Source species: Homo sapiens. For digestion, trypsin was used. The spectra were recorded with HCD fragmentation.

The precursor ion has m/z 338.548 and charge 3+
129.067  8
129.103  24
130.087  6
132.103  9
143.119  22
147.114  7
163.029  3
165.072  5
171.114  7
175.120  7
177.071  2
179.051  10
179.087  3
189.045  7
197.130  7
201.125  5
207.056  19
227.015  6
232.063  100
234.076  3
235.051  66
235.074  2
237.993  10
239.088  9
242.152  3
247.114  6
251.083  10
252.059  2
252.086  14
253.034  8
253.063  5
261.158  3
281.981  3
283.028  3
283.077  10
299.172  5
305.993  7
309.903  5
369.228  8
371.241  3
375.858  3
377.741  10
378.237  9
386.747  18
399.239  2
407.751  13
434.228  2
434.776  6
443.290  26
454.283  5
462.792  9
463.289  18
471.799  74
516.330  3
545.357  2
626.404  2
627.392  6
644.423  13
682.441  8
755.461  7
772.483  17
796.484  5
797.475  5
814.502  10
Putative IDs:
* AGLQVRKNK, 99%
Share of listed intensity explained: 36%; Neutral mass: 1012.622 Da; Residues the ladder does not order: R6-K7
Peak assignments: 147.114 is y1+, 261.158 is y2+, 545.357 is y4+, 644.423 is y5+, 772.483 is y6+, 386.747 is y6++, 443.290 is y7++, 471.799 is y8++, 129.067 is b2+, 242.152 is b3+, 129.103 is y1-H2O+, 130.087 is y1-NH3+, 371.241 is y3-H2O+, 627.392 is y5-NH3+, 755.461 is y6-NH3+, 378.237 is y6-NH3++, 434.776 is y7-NH3++, 463.289 is y8-NH3++, 299.172 is GLQ internal